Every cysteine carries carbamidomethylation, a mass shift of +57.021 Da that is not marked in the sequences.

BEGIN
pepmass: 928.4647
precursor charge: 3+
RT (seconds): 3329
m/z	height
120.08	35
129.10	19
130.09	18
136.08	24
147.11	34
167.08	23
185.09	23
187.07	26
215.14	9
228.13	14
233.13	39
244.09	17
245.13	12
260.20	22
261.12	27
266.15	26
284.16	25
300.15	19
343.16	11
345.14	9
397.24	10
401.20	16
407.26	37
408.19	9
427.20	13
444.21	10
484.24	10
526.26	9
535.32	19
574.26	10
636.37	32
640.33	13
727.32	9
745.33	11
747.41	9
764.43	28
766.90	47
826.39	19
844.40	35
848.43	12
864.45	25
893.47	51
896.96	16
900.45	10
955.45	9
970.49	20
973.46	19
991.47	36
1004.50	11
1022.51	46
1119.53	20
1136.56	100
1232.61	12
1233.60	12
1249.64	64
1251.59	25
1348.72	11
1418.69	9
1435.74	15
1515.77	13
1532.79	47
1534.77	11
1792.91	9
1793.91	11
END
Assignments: y1 147.11, y2 260.20, y3 407.26, y4 535.32, y5 636.37, y6 764.43, y7 893.47, y8 1022.51, y9 1136.56, y10 1249.64, y11 1348.72, y12 1435.74, y13 1532.79, y13++ 766.90, y14++ 848.43, y15 1792.91, y15++ 896.96, y16++ 970.49, b2 187.07, b3 300.15, b4 401.20, b7 745.33, b8 844.40, b9 991.47, b11 1251.59, y1-H2O 129.10, y1-NH3 130.09, y6-NH3 747.41, y8-H2O 1004.50, y9-NH3 1119.53, y10-NH3 1232.61, y13-NH3 1515.77, b5-H2O 484.24, b7-H2O 727.32, b8-H2O 826.39, b9-H2O 973.46, PS-H2O internal 167.08, PS internal 185.09, LT internal 215.14, QV internal 228.13, PY-CO internal 233.13, DQ internal 244.09, FP internal 245.13, PY internal 261.12, PSV-H2O internal 266.15, PSV internal 284.16, DQV internal 343.16, TDQ internal 345.14, PSVL internal 397.24, FPY internal 408.19, TDQV internal 444.21, PSVLNE internal 640.33, Imm-F 120.08, Imm-Y 136.08, y15 M+1 1793.91
Sequence: GQ(deam)LTTDQVFPYPSVLNEEQTQFLK
Estimated confidence: 0.98
Bond coverage: 20 of 23
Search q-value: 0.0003

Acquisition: In terms of species, the sample is from Homo sapiens. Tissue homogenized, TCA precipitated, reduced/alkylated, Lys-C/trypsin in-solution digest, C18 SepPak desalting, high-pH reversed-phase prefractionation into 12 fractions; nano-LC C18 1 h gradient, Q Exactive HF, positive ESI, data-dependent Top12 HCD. Sample details: material: right atrium biopsy; clinical group: mitral valve regurgitation; fraction: 10. Proteins were subjected to digestion with trypsin. Fragmentation used: HCD.